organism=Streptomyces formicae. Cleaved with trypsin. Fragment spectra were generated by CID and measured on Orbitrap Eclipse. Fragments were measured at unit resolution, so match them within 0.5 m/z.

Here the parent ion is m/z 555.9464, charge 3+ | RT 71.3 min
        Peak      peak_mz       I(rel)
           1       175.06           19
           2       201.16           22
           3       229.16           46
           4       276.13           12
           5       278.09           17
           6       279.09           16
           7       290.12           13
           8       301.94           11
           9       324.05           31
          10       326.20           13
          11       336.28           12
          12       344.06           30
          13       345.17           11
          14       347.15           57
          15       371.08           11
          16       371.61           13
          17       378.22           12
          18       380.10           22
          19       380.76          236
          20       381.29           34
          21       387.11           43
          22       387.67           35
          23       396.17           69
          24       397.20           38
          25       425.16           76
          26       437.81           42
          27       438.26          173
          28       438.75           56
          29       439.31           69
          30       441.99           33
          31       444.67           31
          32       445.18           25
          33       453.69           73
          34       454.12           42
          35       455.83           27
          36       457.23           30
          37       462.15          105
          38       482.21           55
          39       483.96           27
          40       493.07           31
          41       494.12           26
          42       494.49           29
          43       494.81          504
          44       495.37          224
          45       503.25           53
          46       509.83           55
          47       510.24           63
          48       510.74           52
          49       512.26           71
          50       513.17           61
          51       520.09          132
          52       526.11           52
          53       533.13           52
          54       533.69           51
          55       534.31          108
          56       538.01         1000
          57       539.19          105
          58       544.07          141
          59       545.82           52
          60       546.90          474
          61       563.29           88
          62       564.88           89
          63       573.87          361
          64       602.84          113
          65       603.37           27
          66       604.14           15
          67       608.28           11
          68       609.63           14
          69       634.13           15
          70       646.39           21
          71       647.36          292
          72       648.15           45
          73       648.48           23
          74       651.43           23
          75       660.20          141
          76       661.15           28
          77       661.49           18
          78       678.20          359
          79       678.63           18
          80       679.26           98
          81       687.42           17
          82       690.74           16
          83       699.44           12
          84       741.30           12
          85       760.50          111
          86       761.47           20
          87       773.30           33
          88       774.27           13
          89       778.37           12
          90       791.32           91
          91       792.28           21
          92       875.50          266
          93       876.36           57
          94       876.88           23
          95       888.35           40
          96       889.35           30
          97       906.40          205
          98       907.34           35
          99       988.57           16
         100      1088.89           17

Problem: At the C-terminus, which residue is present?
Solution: Arginine (R).

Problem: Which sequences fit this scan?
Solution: [+304.2071]-GGDLLDIDTDGDR
Probability correct: 0.99
Competing matches: nothing close

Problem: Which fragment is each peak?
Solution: 347.15 = y3; 380.76 = b5^2; 396.17 = y7^2; 438.26 = b6^2; 453.69 = y8^2; 462.15 = y4; 494.81 = b7^2; 510.24 = y9^2; 534.31 = b3; 563.29 = y5; 602.84 = b9^2; 647.36 = b4; 660.20 = b10^2 or y6-H2O; 678.20 = y6; 760.50 = b5; 761.47 = b5+i; 791.32 = y7; 792.28 = y7+i; 875.50 = b6; 876.36 = b6+i; 888.35 = y8-H2O; 906.40 = y8; 907.34 = y8+i; 988.57 = b7

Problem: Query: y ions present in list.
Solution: y3, y4, y5, y6, y7, y8 and y9.

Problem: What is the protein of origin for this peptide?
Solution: Putative DNA-binding protein (KY5_1438c, A0A291Q4M8), residues 57 to 69.

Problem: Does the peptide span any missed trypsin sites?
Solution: The peptide contains none.

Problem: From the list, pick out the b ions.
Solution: b3, b4, b5, b6, b7 and b9.